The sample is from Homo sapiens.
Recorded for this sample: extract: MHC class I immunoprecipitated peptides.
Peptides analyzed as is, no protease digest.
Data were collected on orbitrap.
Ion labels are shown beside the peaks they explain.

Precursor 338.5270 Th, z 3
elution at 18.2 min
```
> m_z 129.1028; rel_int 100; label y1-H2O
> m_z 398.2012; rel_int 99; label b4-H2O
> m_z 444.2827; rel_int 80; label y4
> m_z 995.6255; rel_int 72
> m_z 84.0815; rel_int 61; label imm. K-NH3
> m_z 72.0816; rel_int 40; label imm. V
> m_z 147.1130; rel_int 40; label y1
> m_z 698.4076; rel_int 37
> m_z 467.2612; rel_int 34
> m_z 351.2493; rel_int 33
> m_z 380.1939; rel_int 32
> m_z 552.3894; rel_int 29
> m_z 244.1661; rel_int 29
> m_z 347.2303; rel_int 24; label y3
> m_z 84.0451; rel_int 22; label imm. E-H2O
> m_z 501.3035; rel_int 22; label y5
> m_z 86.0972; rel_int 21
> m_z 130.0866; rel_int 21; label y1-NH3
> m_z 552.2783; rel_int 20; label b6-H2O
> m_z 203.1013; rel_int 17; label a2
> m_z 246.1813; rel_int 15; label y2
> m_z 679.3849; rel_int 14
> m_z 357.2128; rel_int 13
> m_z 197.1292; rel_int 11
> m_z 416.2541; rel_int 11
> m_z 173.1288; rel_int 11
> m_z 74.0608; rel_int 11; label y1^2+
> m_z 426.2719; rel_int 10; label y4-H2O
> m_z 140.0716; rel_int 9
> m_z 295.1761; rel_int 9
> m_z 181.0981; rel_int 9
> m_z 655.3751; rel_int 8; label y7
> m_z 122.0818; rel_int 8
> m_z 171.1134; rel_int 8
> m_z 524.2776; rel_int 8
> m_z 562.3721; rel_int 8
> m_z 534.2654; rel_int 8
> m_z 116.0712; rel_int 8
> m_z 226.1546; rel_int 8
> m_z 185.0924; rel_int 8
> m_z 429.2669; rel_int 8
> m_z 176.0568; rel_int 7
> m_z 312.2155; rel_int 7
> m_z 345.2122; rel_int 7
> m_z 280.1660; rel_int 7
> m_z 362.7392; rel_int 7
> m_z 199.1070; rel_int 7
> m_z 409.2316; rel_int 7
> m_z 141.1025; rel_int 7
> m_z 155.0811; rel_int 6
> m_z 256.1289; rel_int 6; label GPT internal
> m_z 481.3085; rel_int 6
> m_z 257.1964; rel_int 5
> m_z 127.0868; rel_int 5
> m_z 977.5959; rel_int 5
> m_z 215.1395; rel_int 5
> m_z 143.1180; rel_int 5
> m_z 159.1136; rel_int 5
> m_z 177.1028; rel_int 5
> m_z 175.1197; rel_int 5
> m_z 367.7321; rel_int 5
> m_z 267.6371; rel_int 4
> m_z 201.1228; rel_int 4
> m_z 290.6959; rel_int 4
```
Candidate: ETKGPGPTVK
Match confidence: 99%
Modified residues: none; Elemental formula: C44H76N12O15; Error: +3.8 ppm; Bonds covered: 6 of 9; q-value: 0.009; Protein: BRO1 domain-containing protein BROX (BROX, Q5VW32); Location: 293-302; Order taken from the database: E1-K3, G4-P5